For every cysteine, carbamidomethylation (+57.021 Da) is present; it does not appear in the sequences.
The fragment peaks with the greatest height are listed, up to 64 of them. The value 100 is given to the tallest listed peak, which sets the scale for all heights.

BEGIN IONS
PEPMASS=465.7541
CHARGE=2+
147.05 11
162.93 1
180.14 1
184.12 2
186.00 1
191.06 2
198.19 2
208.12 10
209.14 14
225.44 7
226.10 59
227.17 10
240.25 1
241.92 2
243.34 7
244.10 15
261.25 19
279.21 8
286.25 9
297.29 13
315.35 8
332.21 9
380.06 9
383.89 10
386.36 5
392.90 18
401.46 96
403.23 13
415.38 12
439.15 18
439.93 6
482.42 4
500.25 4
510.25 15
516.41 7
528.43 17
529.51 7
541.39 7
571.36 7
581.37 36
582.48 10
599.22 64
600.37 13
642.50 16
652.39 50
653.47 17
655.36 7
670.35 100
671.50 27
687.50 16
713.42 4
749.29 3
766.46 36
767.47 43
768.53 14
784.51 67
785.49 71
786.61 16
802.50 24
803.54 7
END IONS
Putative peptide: EREIAANK
Posterior probability: 99%
Mods: none
Chemical formula: C38H67N13O14
Calculated mass: 929.4930 Da
Cleavages seen: 7 of 7
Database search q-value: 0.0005
Source protein: Large ribosomal subunit protein uL29 (rpmC, P12873)
Location: 59-66
Species: Bacillus subtilis
Observed mass: 929.494 Da
Residues the ladder does not order: none
Peak labels: 147.05 -> y1, 243.34 -> y2-H2O, 261.25 -> y2, 286.25 -> b2, 332.21 -> y3, 386.36 -> y4-NH3, 401.46 -> y7 2+, 403.23 -> y4, 415.38 -> b3, 510.25 -> b4-H2O, 516.41 -> y5, 528.43 -> b4, 529.51 -> b4 13C, 571.36 -> a5, 581.37 -> b5-H2O, 582.48 -> b5-H2O 13C, 599.22 -> b5, 600.37 -> b5 13C, 652.39 -> b6-H2O, 653.47 -> b6-H2O 13C, 670.35 -> b6, 671.50 -> b6 13C, 766.46 -> b7-H2O, 767.47 -> b7-NH3, 768.53 -> b7-NH3 13C, 784.51 -> b7

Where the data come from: The biological source of the sample is Bacillus subtilis subsp. subtilis str. 168. Recorded for this sample: strain: 168; material: cells; medium: LB; extract: anti-FLAG affinity pull-down, in-gel tryptic digest. Protein digestion was performed with trypsin. The instrument was Q Exactive Plus. The fragment scans are low resolution (about ±0.5 m/z).